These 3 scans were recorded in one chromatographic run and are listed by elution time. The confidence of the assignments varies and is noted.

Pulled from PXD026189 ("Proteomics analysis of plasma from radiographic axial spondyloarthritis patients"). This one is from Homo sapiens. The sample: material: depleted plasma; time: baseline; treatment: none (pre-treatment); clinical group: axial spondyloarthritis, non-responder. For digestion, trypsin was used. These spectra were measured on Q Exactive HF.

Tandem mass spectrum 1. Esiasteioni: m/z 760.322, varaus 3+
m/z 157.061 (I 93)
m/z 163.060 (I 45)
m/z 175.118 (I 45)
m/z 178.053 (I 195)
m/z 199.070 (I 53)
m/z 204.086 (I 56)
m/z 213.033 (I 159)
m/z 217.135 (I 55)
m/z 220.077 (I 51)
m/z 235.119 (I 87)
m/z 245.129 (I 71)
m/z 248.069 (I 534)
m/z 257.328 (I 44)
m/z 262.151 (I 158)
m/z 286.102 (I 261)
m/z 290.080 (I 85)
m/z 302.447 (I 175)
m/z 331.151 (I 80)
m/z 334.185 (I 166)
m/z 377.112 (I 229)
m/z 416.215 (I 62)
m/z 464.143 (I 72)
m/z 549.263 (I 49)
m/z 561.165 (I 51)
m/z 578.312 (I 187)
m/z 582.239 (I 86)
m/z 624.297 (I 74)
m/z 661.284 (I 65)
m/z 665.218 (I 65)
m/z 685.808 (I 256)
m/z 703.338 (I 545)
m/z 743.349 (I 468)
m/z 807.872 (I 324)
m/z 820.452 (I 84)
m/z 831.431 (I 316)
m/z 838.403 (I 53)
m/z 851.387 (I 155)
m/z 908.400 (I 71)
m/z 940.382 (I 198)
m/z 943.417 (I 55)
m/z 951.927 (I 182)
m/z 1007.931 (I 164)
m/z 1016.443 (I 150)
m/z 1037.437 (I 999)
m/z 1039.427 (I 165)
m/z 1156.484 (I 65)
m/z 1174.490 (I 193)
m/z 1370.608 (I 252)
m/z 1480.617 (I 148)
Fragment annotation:
mz,ion
217.135,int PF-CO
220.077,a2
235.119,int HP
245.129,int PF
248.069,b2
290.080,int C[Carbamidomethyl]E
334.185,int PVH
377.112,b3
464.143,b4
561.165,b5-NH3
582.239,y4
661.284,b12-H2O++
665.218,b6
685.808,y12++
807.872,y14++
851.387,y15++
908.400,y16++
940.382,y8
943.417,y17-NH3++
951.927,y17++
1007.931,y18-NH3++
1016.443,y18++
1037.437,y9
1156.484,y10-H2O
1174.490,y10
1370.608,y12
1480.617,b14-NH3
Peptide call: SC[Carbamidomethyl]ESNSPFPVHPGTAEC[Propionamide]C[Carbamidomethyl]TK
ID confidence: 0.75
Could also be: nothing close

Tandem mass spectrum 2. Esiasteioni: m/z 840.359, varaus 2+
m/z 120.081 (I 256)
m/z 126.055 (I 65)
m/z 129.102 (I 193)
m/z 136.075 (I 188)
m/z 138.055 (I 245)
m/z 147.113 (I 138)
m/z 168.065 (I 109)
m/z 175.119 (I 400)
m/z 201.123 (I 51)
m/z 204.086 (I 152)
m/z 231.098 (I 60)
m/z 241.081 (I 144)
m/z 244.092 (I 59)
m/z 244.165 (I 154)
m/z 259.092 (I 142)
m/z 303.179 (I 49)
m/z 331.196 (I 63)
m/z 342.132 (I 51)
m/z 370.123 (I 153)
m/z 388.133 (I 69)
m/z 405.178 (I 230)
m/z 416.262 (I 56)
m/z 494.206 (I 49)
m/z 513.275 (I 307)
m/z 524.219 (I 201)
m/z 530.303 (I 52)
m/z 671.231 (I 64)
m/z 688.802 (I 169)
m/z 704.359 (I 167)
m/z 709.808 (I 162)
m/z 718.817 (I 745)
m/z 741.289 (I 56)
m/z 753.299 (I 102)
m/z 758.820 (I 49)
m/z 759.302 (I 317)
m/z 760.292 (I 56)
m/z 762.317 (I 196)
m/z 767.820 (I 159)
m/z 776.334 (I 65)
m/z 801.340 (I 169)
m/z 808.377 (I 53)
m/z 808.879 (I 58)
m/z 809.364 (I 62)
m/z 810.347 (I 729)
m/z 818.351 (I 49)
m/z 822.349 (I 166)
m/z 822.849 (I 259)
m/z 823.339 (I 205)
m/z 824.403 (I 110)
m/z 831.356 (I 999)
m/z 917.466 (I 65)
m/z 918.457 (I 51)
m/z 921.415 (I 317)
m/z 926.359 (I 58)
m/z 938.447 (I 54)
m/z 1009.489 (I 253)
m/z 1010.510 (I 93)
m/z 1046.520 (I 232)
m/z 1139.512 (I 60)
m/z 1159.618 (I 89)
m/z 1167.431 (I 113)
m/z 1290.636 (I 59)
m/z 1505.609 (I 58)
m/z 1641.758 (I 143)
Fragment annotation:
mz,ion
120.081,Imm-F
136.075,Imm-Y
175.119,y1
244.092,b3
303.179,y2
416.262,y3
513.275,y4-NH3
530.303,y4
671.231,b6
709.808,y11-H2O++
718.817,y11++
767.820,y12-NH3++
776.334,y12++
824.403,y6
831.356,prec-H2O++
921.415,y7-NH3
938.447,y7
1009.489,y8
1505.609,b13
Peptide call: AGDFLEANYMNLQR and a calcium ion in place of two protons (+37.947 Da), position not fixed by the fragments
ID confidence: 0.90
Could also be: nothing close
Source protein: Complement C3 (C3, P01024)

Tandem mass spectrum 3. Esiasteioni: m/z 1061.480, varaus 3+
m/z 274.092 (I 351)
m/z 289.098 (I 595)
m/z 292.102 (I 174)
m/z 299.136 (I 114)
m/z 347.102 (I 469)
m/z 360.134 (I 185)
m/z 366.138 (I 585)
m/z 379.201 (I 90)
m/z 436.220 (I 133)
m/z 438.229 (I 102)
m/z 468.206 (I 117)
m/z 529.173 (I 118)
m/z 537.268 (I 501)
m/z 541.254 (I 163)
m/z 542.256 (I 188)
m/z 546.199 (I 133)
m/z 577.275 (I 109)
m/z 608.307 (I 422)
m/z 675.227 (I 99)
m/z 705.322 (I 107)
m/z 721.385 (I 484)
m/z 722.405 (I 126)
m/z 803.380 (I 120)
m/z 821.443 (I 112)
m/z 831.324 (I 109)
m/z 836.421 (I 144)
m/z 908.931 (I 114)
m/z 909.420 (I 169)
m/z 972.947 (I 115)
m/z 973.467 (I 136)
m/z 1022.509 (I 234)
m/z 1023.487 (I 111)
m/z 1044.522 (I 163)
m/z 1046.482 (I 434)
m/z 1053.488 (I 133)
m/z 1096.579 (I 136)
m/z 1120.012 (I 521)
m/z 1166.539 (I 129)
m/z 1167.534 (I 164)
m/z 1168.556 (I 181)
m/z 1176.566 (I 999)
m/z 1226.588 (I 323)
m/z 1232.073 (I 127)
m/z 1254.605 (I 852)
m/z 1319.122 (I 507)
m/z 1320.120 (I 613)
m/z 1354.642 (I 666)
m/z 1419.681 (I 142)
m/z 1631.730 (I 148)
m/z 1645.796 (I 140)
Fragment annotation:
mz,ion
289.098,int C[Carbamidomethyl]Q
347.102,b3
360.134,int C[Carbamidomethyl]QA
379.201,y3
436.220,y4
529.173,b5-NH3
537.268,y5
546.199,b5
608.307,y6
675.227,b6
721.385,y7
831.324,b8
836.421,y8
908.931,y15++
972.947,y16++
1022.509,y9
1046.482,y17++
1120.012,y18++
1167.534,y19-H2O++
1176.566,y19++
1254.605,y21++
1319.122,y22++
1354.642,y23++
Peptide call: GEC[Carbamidomethyl]QAEGVLFFQGDREW[Trp->Kynurenin]FWDLATGTMK
ID confidence: 0.75
Could also be: GEC[Carbamidomethyl]QAEGVLFFQGDREWFW[Trp->Kynurenin]DLATGTMK [0.05]